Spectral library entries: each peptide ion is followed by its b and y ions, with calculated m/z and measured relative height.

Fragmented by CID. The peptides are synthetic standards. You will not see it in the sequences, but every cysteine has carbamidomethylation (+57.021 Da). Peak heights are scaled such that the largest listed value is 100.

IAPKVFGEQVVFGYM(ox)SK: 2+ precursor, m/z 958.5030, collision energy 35
(381.180, 2.0) y3,
(410.276, 1.0) b4,
(509.345, 6.0) b5,
(537.768, 3.0) y9 2+,
(544.244, 2.0) y4,
(601.265, 8.0) y5,
(602.289, 3.0) y10 2+,
(656.413, 5.0) b6,
(658.374, 5.0) b12 2+,
(713.434, 2.0) b7,
(748.333, 14.0) y6,
(842.477, 3.0) b8,
(847.402, 9.0) y7,
(866.442, 100.0) y15 2+,
(885.450, 6.0) b16 2+,
(901.961, 4.0) y16 2+,
(946.470, 3.0) y8,
(1069.604, 4.0) b10,
(1074.529, 4.0) y9,
(1168.672, 9.0) b11,
(1203.571, 2.0) y10,
(1260.593, 11.0) y11,
(1315.741, 6.0) b12,
(1372.762, 1.0) b13,
(1407.661, 16.0) y12,
(1506.730, 6.0) y13,
(1535.826, 2.0) b14

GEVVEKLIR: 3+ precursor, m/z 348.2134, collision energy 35
(144.605, 1.0) y2 2+,
(175.119, 2.0) y1,
(187.071, 12.0) b2,
(265.195, 2.0) y4 2+,
(286.140, 4.0) b3,
(288.203, 7.0) y2,
(321.676, 2.0) b6 2+,
(329.716, 33.0) y5 2+,
(379.250, 17.0) y6 2+,
(401.287, 4.0) y3,
(428.784, 100.0) y7 2+,
(493.306, 4.0) y8 2+

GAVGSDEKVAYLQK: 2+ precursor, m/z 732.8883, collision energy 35
(228.134, 4.1) b3,
(275.171, 8.2) y2,
(285.156, 2.7) b4,
(372.188, 4.1) b5,
(372.680, 2.7) b8 2+,
(388.255, 21.9) y3,
(422.214, 1.4) b9 2+,
(457.733, 2.7) b10 2+,
(487.215, 9.6) b6,
(489.785, 11.0) y8 2+,
(539.264, 4.1) b11 2+,
(547.298, 8.2) y9 2+,
(551.319, 38.4) y4,
(590.814, 26.0) y10 2+,
(595.806, 4.1) b12 2+,
(616.257, 20.5) b7,
(619.325, 100.0) y11 2+,
(622.356, 49.3) y5,
(659.836, 35.6) b13 2+,
(668.859, 89.1) y12 2+,
(704.378, 31.5) y13 2+,
(721.424, 27.4) y6,
(744.352, 6.8) b8,
(843.421, 37.0) b9,
(849.519, 32.9) y7,
(914.458, 37.0) b10,
(978.562, 43.8) y8,
(1077.521, 41.1) b11,
(1093.589, 23.3) y9,
(1180.621, 17.8) y10,
(1190.605, 46.6) b12,
(1237.642, 35.6) y11,
(1318.664, 35.6) b13,
(1336.711, 12.3) y12

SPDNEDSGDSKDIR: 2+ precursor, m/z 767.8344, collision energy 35
(288.203, 100.0) y2,
(300.119, 2.0) b3,
(403.230, 7.0) y3,
(414.162, 3.0) b4,
(439.222, 2.0) y8 2+,
(496.736, 2.0) y9 2+,
(531.325, 2.0) y4,
(543.205, 9.0) b5,
(561.257, 2.0) y10 2+,
(618.357, 78.0) y5,
(624.237, 2.0) b12 2+,
(658.231, 30.0) b6,
(675.792, 55.0) y12 2+,
(724.318, 12.0) y13 2+,
(733.384, 5.0) y6,
(745.263, 2.0) b7,
(790.405, 10.0) y7,
(877.437, 47.0) y8,
(917.312, 25.0) b9,
(992.464, 26.0) y9,
(1004.344, 2.0) b10,
(1121.507, 8.0) y10,
(1132.439, 5.0) b11,
(1235.550, 7.0) y11,
(1247.466, 99.0) b12,
(1350.577, 3.0) y12,
(1360.550, 5.0) b13

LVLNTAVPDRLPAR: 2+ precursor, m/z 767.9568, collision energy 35
(326.244, 4.0) b3,
(343.209, 13.0) y3,
(412.741, 4.0) y7 2+,
(440.287, 6.0) b4,
(456.293, 51.0) y4,
(462.275, 6.0) y8 2+,
(497.793, 7.0) y9 2+,
(540.314, 5.0) b10 2+,
(541.334, 2.0) b5,
(548.317, 4.0) y10 2+,
(596.856, 11.0) b11 2+,
(605.339, 9.0) y11 2+,
(612.372, 100.0) b6,
(645.382, 12.0) b12 2+,
(661.881, 34.0) y12 2+,
(711.440, 24.0) b7,
(727.421, 8.0) y6,
(808.493, 16.0) b8,
(824.474, 18.0) y7,
(923.520, 13.0) b9,
(994.579, 4.0) y9,
(1079.621, 22.0) b10,
(1095.627, 2.0) y10,
(1192.705, 22.0) b11,
(1209.670, 2.0) y11,
(1289.758, 2.0) b12,
(1360.795, 28.0) b13

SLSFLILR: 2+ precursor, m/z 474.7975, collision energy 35
(175.119, 5.0) y1,
(201.123, 27.0) b2,
(288.155, 20.0) b3,
(374.739, 6.0) y6 2+,
(401.287, 17.0) y3,
(435.224, 3.0) b4,
(514.371, 13.0) y4,
(548.308, 9.0) b5,
(661.392, 21.0) b6,
(748.472, 100.0) y6,
(774.476, 4.0) b7

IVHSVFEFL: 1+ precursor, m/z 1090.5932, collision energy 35
(350.219, 3.0) b3,
(437.251, 5.0) b4,
(536.319, 13.0) b5,
(683.388, 19.0) b6,
(812.430, 54.0) b7,
(878.441, 19.0) y7,
(959.499, 100.0) b8,
(977.509, 3.0) y8

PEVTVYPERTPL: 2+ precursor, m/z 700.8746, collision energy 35
(227.103, 9.0) b2,
(229.155, 4.0) y2,
(326.171, 20.0) b3,
(330.202, 1.0) y3,
(427.219, 7.0) b4,
(486.303, 4.0) y4,
(526.287, 18.0) b5,
(586.801, 8.0) b10 2+,
(587.827, 2.0) y10 2+,
(615.346, 2.0) y5,
(635.327, 5.0) b11 2+,
(689.350, 18.0) b6,
(712.399, 73.0) y6,
(875.462, 100.0) y7,
(915.446, 2.0) b8,
(974.531, 15.0) y8,
(1071.547, 4.0) b9,
(1075.578, 21.0) y9,
(1172.595, 14.0) b10,
(1174.647, 11.0) y10

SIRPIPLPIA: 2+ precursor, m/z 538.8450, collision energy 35
(201.123, 2.0) b2,
(300.192, 51.0) y3,
(357.224, 6.0) b3,
(389.253, 2.0) b7 2+,
(437.779, 77.0) b8 2+,
(494.321, 100.0) b9 2+,
(510.329, 29.0) y5,
(567.361, 20.0) b5,
(664.414, 2.0) b6,
(720.465, 5.0) y7,
(777.498, 83.0) b7,
(876.567, 2.0) y8

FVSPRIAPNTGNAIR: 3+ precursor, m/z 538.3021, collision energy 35
(247.144, 15.0) b2,
(316.180, 1.0) y6 2+,
(334.176, 4.0) b3,
(386.229, 3.0) b7 2+,
(421.728, 18.0) y8 2+,
(473.283, 3.0) y4,
(491.777, 2.0) b9 2+,
(530.305, 5.0) y5,
(570.812, 2.0) b11 2+,
(631.352, 7.0) y6,
(640.365, 11.0) y12 2+,
(663.352, 1.0) b13 2+,
(683.881, 100.0) y13 2+,
(733.415, 4.0) y14 2+,
(745.395, 1.0) y7,
(771.451, 8.0) b7,
(842.448, 2.0) y8

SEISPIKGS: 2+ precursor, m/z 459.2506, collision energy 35
(163.071, 3.0) y2,
(217.082, 71.0) b2,
(251.155, 3.0) y5 2+,
(291.166, 9.0) y3,
(330.166, 34.0) b3,
(351.213, 15.0) y7 2+,
(404.250, 2.0) y4,
(406.729, 4.0) b8 2+,
(415.735, 2.0) y8 2+,
(417.198, 29.0) b4,
(501.303, 58.0) y5,
(588.335, 100.0) y6,
(627.335, 7.0) b6,
(701.419, 89.0) y7,
(755.430, 8.0) b7,
(812.451, 5.0) b8

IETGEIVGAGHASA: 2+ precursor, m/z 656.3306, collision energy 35
(243.134, 3.0) b2,
(248.124, 2.0) y3,
(385.183, 5.0) y4,
(401.203, 2.0) b4,
(442.204, 27.0) y5,
(456.233, 4.0) y10 2+,
(484.743, 3.0) y11 2+,
(513.242, 22.0) y6,
(530.246, 5.0) b5,
(532.772, 6.0) b11 2+,
(535.267, 9.0) y12 2+,
(568.291, 14.0) b12 2+,
(570.263, 100.0) y7,
(599.789, 7.0) y13 2+,
(611.807, 77.0) b13 2+,
(643.330, 21.0) b6,
(669.331, 63.0) y8,
(742.398, 36.0) b7,
(782.416, 16.0) y9,
(799.420, 9.0) b8,
(870.457, 12.0) b9,
(927.478, 2.0) b10,
(968.480, 1.0) y11,
(1064.537, 5.0) b11,
(1069.527, 13.0) y12,
(1135.574, 5.0) b12